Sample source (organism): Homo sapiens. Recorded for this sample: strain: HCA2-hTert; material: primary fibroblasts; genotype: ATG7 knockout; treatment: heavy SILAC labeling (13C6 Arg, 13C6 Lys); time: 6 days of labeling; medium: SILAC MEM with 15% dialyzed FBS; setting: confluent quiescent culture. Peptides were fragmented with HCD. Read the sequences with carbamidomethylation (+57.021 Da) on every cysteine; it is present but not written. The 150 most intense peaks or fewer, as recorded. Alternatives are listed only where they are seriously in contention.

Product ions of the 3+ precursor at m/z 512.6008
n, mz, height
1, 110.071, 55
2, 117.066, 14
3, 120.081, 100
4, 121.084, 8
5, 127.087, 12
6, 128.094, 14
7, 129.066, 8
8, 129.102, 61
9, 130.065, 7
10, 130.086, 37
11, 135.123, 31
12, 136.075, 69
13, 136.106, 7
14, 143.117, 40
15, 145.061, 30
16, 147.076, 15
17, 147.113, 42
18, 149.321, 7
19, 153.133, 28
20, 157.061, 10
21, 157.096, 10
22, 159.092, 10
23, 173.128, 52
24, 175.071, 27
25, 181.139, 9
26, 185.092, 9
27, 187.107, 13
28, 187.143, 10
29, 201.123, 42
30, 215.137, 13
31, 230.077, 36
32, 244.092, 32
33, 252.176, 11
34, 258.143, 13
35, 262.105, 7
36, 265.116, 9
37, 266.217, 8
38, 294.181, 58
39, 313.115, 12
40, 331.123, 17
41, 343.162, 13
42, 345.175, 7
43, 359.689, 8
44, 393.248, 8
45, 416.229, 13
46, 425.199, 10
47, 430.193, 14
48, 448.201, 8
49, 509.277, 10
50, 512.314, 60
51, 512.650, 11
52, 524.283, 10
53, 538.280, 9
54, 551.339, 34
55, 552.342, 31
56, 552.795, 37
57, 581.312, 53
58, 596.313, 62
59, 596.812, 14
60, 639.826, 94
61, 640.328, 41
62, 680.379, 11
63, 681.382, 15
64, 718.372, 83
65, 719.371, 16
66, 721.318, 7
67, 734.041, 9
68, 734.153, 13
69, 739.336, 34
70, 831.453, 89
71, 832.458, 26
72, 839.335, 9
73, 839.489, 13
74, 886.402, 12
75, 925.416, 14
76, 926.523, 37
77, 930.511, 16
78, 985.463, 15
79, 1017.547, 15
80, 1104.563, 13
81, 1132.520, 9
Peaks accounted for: y(1) at 147.113, y(2) at 294.181, y(3) at 393.248, y(4) at 524.283, y(5) at 581.312, y(6) at 718.372, y(6)²⁺ at 359.689, y(7) at 831.453, y(7)²⁺ at 416.229, y(8) at 930.511, y(9) at 1017.547, y(9)²⁺ at 509.277, y(10) at 1104.563, y(10)²⁺ at 552.795, y(11)²⁺ at 596.313, y(12)²⁺ at 639.826, b(2) at 145.061, b(3) at 258.143, b(4) at 345.175, y(1)-H2O at 129.102, y(1)-NH3 at 130.086, a(2) at 117.066, SS-CO internal at 147.076, SS-H2O internal at 157.061, IS-CO internal at 173.128, SS internal at 175.071, SV internal at 187.107, IS internal at 201.123, SSS-H2O internal at 244.092, SSS internal at 262.105, immonium H at 110.071, immonium F at 120.081, immonium F iso1 at 121.084, y(11)²⁺ iso1 at 596.812, y(12)²⁺ iso1 at 640.328, y(6) iso1 at 719.371, y(7) iso1 at 832.458
Plausible peptides:
  SGISSSSVLHGMVFK | high, 99%
Monoisotopic mass: 1534.7814 Da; Cleavages seen: 13 of 14; From protein: T-complex protein 1 subunit theta (CCT8, P50990); Neutral mass: 1534.781 Da